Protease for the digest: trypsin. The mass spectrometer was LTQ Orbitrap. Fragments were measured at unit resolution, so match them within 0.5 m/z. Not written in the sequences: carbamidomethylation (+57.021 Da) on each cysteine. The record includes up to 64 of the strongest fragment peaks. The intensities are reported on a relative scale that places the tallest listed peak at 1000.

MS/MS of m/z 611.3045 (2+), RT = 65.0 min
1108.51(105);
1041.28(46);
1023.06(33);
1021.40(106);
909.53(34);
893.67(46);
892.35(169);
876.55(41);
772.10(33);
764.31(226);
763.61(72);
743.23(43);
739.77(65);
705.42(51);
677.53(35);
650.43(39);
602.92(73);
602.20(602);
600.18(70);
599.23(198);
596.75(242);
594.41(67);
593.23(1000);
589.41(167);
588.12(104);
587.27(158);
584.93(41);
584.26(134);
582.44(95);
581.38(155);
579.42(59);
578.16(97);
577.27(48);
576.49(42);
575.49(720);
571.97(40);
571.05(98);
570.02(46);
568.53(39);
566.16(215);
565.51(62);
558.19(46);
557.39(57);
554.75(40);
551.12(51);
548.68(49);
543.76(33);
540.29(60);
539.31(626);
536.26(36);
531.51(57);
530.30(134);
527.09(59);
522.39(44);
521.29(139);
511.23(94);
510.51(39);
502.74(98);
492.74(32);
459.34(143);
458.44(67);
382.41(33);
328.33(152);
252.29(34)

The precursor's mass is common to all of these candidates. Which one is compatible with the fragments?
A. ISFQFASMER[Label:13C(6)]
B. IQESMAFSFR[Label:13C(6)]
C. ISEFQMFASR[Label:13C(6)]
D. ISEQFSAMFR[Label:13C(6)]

(D)

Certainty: very strong
What each peak is: y2 = 328.33; y3 = 459.34; y8^2 = 511.23; y4 = 530.30; y9^2 = 554.75; a5 = 577.27; b5-18 = 587.27; y5-18 = 599.23; precursor-18^2 = 602.20; y6 = 764.31; y7 = 892.35; y8 = 1021.40; y9 = 1108.51